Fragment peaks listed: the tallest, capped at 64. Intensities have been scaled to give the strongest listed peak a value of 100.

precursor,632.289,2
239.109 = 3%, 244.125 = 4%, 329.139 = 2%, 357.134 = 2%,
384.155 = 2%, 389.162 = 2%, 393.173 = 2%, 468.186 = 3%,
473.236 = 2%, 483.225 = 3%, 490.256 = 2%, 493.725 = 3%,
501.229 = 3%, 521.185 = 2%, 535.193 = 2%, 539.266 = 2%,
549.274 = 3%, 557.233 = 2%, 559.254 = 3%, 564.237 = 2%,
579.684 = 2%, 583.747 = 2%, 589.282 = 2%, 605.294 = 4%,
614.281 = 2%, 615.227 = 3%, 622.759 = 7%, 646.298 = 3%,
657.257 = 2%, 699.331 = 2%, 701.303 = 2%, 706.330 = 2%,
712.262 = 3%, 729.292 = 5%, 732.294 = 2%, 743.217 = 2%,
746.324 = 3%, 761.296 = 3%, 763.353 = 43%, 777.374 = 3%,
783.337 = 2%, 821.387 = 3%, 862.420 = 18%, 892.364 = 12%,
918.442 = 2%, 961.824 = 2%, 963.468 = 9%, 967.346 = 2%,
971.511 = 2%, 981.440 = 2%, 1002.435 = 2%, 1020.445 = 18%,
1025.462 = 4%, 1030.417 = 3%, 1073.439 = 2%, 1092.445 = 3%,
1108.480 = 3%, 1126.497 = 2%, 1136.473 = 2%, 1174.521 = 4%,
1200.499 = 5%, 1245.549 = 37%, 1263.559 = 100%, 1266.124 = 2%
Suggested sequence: GGDATVGTDSEVR 99%
Chemical formula: C49H82N16O23
Matched intensity: 24%
Backbone bonds with an ion: 6 of 12
From protein: AAA+ ATPase domain-containing protein (PDIGIT_LOCUS11697, A0A9W4UPT0)
Assignments: 490.256 y4 | 605.294 y5 | 706.330 y6 | 763.353 y7 | 862.420 y8 | 963.468 y9 | 501.229 b6 | 473.236 y4-NH3 | 746.324 y7-NH3 | 384.155 b5-H2O | 483.225 b6-H2O

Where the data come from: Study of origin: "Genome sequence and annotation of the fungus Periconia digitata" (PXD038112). Sample origin: Periconia digitata. Experimental condition: strain: Y3 (CNCM I-4278); material: mycelium. Proteolysis: trypsin. The mass spectrometer used for acquisition was timsTOF Pro.